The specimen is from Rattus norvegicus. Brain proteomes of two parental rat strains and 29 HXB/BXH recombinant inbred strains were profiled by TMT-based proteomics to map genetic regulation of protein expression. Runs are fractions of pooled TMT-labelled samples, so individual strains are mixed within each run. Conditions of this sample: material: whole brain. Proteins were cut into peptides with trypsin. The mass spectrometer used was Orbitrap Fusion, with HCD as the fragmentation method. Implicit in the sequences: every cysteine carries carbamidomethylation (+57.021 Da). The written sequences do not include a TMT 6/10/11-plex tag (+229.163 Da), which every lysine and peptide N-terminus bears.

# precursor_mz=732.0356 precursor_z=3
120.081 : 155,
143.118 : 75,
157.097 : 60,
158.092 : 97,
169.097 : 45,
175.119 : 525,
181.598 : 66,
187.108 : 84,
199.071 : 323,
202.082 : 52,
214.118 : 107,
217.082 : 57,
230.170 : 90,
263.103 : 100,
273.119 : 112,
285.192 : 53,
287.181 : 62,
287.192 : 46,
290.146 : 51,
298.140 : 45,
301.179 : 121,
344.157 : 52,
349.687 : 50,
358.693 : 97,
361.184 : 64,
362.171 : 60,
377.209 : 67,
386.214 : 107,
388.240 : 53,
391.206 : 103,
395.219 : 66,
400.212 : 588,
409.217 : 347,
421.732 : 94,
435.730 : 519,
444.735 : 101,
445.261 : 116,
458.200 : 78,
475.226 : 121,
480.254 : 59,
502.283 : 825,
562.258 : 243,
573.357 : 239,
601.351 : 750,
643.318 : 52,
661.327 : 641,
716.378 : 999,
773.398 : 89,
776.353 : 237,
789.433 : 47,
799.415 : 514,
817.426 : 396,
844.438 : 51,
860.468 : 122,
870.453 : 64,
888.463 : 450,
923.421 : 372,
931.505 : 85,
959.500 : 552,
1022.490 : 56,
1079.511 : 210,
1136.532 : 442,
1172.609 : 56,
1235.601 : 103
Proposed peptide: GTGGVDTAAVGGVFDVSNADR [0.99]
Modified residues: only the fixed ones
Calculated monoisotopic mass: 2193.0865 Da
Error: -0.7 ppm
Share of listed intensity explained: 78%
Bonds covered: 20 of 20
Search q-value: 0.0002
Source protein: Creatine kinase B-type (Ckb, P07335)
Residues: 321-341
Observed mass: 2193.085 Da
Peaks accounted for:
mz,ion
175.12,y1 +R
290.15,y2 +D
361.18,y3 +A
475.23,y4 +N
562.26,y5 +S
661.33,y6 +V
776.35,y7 +D
923.42,y8 +F
1022.49,y9 +V
1079.51,y10 +G
1136.53,y11 +G
1235.60,y12 +V
287.19,b1 +G
388.24,b2 +T
445.26,b3 +G
502.28,b4 +G
601.35,b5 +V
716.38,b6 +D
817.43,b7 +T
888.46,b8 +A
959.50,b9 +A
1172.61,b12 +VGG
158.09,y1-NH3
273.12,y2-NH3
344.16,y3-NH3
458.20,y4-NH3
643.32,y6-H2O
799.42,b7-H2O
870.45,b8-H2O
573.36,a5
789.43,a7
860.47,a8
931.51,a9
157.10,GV internal
169.10,VS-H2O internal
187.11,VS internal
199.07,DT-H2O internal
202.08,SN internal
214.12,GGV internal
217.08,DT internal
263.10,FD internal
362.17,VFD internal
120.08,immonium F
230.17,cleaved tag